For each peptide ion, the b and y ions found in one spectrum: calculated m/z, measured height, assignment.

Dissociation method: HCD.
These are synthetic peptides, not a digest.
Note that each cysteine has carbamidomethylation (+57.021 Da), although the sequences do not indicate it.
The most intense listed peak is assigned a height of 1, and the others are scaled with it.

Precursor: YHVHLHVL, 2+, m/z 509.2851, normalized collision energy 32
132.102 0.040 = y(1); 231.170 0.170 = y(2); 301.130 1.000 = b(2); 368.229 0.330 = y(3);
394.204 0.620 = b(6)++; 400.198 0.290 = b(3); 427.753 0.290 = y(7)++; 443.738 0.110 = b(7)++;
481.313 0.100 = y(4); 537.257 0.160 = b(4); 618.372 0.180 = y(5); 650.341 0.310 = b(5);
717.441 0.250 = y(6); 787.400 0.220 = b(6); 854.500 0.020 = y(7); 886.468 0.020 = b(7)

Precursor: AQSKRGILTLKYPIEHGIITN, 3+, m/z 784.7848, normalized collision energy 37
133.061 1.000 = y(1); 200.103 0.390 = b(2); 234.108 0.560 = y(2); 287.135 0.070 = b(3);
347.193 0.080 = y(3); 371.222 0.050 = b(7)++; 427.764 0.080 = b(8)++; 460.277 0.040 = y(4);
478.288 0.160 = b(9)++; 534.830 0.180 = b(10)++; 571.331 0.160 = b(5); 598.877 0.320 = b(11)++;
628.353 0.070 = b(6); 654.357 0.160 = y(6); 680.409 0.600 = b(12)++; 728.935 0.160 = b(13)++;
741.437 0.220 = b(7); 849.999 0.120 = b(15)++; 854.521 0.310 = b(8); 918.528 0.150 = b(16)++;
947.039 0.230 = b(17)++; 955.568 0.260 = b(9); 993.536 0.280 = y(9); 1003.581 0.110 = b(18)++;
1068.652 0.520 = b(10); 1156.600 0.100 = y(10); 1196.747 0.350 = b(11); 1359.811 0.080 = b(12)

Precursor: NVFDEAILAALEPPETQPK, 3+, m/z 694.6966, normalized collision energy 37
147.113 0.050 = y(1); 214.119 0.180 = b(2); 244.166 0.180 = y(2); 350.187 0.110 = y(6)++;
398.714 0.400 = y(7)++; 473.272 0.080 = y(4); 605.257 0.060 = b(5); 676.294 0.210 = b(6);
699.367 0.270 = y(6); 789.378 0.200 = b(7); 796.420 1.000 = y(7); 902.462 0.070 = b(8);
925.463 0.060 = y(8); 973.499 0.050 = b(9); 1038.547 0.050 = y(9)

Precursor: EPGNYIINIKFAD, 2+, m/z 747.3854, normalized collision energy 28
134.045 0.079 = y(1); 205.082 0.184 = y(2); 227.103 0.079 = b(2); 398.167 0.053 = b(4);
480.245 1.000 = y(4); 561.230 0.079 = b(5); 593.329 0.290 = y(5); 645.348 0.053 = b(11)++;
674.314 0.132 = b(6); 680.867 0.026 = b(12)++; 682.864 0.132 = y(12)++; 707.372 0.658 = y(6);
787.398 0.053 = b(7); 820.456 0.842 = y(7); 901.441 0.053 = b(8); 933.540 0.421 = y(8);
1014.525 0.105 = b(9); 1096.604 0.184 = y(9); 1267.668 0.053 = y(11)

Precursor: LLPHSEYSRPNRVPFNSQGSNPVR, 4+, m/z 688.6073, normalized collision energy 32
175.119 0.060 = y(1); 227.175 0.070 = b(2); 371.240 0.020 = y(3); 629.337 0.050 = y(6);
692.356 0.040 = y(18)+++; 735.370 0.050 = y(19)+++; 757.395 0.010 = y(7); 764.381 0.530 = y(20)+++;
810.067 0.240 = y(21)+++; 834.932 0.050 = y(15)++; 842.418 1.000 = y(22)+++; 844.427 0.010 = y(8);
880.113 0.020 = y(23)+++

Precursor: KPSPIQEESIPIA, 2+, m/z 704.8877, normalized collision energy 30
203.139 0.060 = y(2); 226.155 0.040 = b(2); 300.192 1.000 = y(3); 313.187 0.010 = b(3);
413.276 0.020 = y(4); 498.753 0.040 = b(9)++; 523.324 0.020 = b(5); 555.295 0.020 = b(10)++;
603.822 0.060 = b(11)++; 651.382 0.030 = b(6); 780.425 0.030 = b(7); 909.468 0.040 = b(8);
996.500 0.140 = b(9); 1109.584 0.810 = b(10)

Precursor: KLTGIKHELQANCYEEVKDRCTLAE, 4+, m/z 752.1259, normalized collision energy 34
148.060 1.000 = y(1); 219.098 0.654 = y(2); 242.186 0.308 = b(2); 343.234 0.077 = b(3);
445.258 0.115 = b(12)+++; 454.272 0.154 = b(8)++; 496.745 0.154 = y(8)++; 498.601 0.077 = b(13)+++;
510.814 0.192 = b(9)++; 513.340 0.231 = b(5); 546.279 0.115 = y(9)++; 574.843 0.115 = b(10)++;
610.362 0.115 = b(11)++; 641.434 0.115 = b(6); 667.383 0.269 = b(12)++; 747.398 0.308 = b(13)++;
749.361 0.346 = y(6); 753.048 0.115 = b(19)+++; 828.930 0.115 = b(14)++; 831.721 0.077 = y(20)+++;
836.869 0.077 = y(13)++; 864.388 0.423 = y(7); 893.451 0.115 = b(15)++; 907.536 0.115 = b(8);
922.106 0.269 = y(23)+++; 929.409 0.192 = y(15)++; 957.973 0.115 = b(16)++; 959.800 0.154 = y(24)+++;
992.483 0.500 = y(8); 1049.980 0.115 = y(17)++; 1091.551 0.231 = y(9); 1183.031 0.154 = y(19)++;
1220.594 0.154 = y(10); 1349.637 0.077 = y(11)

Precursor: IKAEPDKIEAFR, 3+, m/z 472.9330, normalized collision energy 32
175.119 0.090 = y(1); 242.186 0.080 = b(2); 313.223 0.030 = b(3); 318.179 0.020 = y(5)++;
322.187 0.040 = y(2); 382.227 0.120 = y(6)++; 391.724 0.020 = b(7)++; 393.224 0.210 = y(3);
439.740 0.050 = y(7)++; 442.266 0.040 = b(4); 488.267 1.000 = y(8)++; 522.267 0.520 = y(4);
552.788 0.040 = y(9)++; 588.306 0.320 = y(10)++; 635.351 0.300 = y(5); 652.354 0.320 = y(11)++;
654.346 0.060 = b(6); 763.446 0.120 = y(6); 782.441 0.040 = b(7); 878.473 0.080 = y(7);
975.526 0.230 = y(8); 1104.568 0.010 = y(9); 1175.605 0.020 = y(10)

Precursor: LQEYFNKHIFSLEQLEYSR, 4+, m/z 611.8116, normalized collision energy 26
175.119 0.070 = y(1); 213.111 0.020 = y(3)++; 242.150 0.170 = b(2); 262.151 0.130 = y(2);
277.632 0.020 = y(4)++; 334.174 0.080 = y(5)++; 371.193 0.070 = b(3); 398.203 0.030 = y(6)++;
425.214 0.660 = y(3); 530.764 0.020 = b(8)++; 534.256 0.020 = b(4); 550.616 0.140 = b(13)+++;
554.257 1.000 = y(4); 587.306 0.070 = b(9)++; 593.302 0.110 = b(14)+++; 660.840 0.060 = b(10)++;
667.341 0.510 = y(5); 681.324 0.020 = b(5); 704.356 0.140 = b(11)++; 760.898 0.230 = b(12)++;
761.388 0.200 = y(12)++; 795.400 0.120 = y(6); 825.436 0.630 = y(13)++; 889.449 0.600 = b(14)++;
923.462 0.020 = b(7); 924.442 0.020 = y(7); 945.991 0.060 = b(15)++; 1010.512 0.020 = b(16)++;
1173.605 0.020 = b(9)

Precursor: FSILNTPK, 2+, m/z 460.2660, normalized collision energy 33
147.113 0.160 = y(1); 235.108 0.400 = b(2); 244.166 0.930 = y(2); 343.216 0.030 = y(6)++;
345.213 0.270 = y(3); 348.192 0.020 = b(3); 459.256 0.390 = y(4); 572.340 0.990 = y(5);
685.424 0.900 = y(6); 772.456 1.000 = y(7)

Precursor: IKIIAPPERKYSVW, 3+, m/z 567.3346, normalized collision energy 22
205.097 0.040 = y(1); 242.186 0.230 = b(2); 355.270 0.070 = b(3); 468.354 0.010 = b(4);
539.392 0.020 = b(5); 581.306 0.110 = y(9)++; 616.825 0.120 = y(10)++; 673.367 0.300 = y(11)++;
729.909 1.000 = y(12)++; 748.453 0.040 = b(13)++; 793.956 0.040 = y(13)++

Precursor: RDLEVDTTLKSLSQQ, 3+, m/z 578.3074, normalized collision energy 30
147.076 1.000 = y(1); 272.135 0.020 = b(2); 275.135 0.040 = y(2); 307.169 0.020 = b(5)++;
362.167 0.060 = y(3); 364.682 0.020 = b(6)++; 385.219 0.050 = b(3); 415.206 0.030 = b(7)++;
465.730 0.010 = b(8)++; 475.251 0.020 = y(4); 514.262 0.360 = b(4); 562.283 0.020 = y(5);
586.320 0.020 = b(10)++; 613.330 0.240 = b(5); 629.836 0.130 = b(11)++; 686.378 0.090 = b(12)++;
690.378 0.110 = y(6); 728.357 0.410 = b(6); 729.894 0.100 = b(13)++; 793.923 0.130 = b(14)++;
803.462 0.090 = y(7); 829.405 0.150 = b(7); 904.510 0.050 = y(8); 930.453 0.150 = b(8);
1005.557 0.020 = y(9); 1043.537 0.280 = b(9); 1171.632 0.020 = b(10)

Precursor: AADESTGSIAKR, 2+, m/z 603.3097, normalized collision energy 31
143.081 0.330 = b(2); 175.119 0.340 = y(1); 258.108 0.460 = b(3); 303.214 0.100 = y(2);
374.251 0.180 = y(3); 387.151 0.220 = b(4); 410.238 0.180 = y(8)++; 474.759 0.210 = y(9)++;
487.335 0.100 = y(4); 532.273 0.670 = y(10)++; 567.791 0.340 = y(11)++; 574.367 0.170 = y(5);
631.389 0.660 = y(6); 732.436 0.630 = y(7); 819.468 1.000 = y(8); 948.511 0.210 = y(9);
1063.538 0.360 = y(10)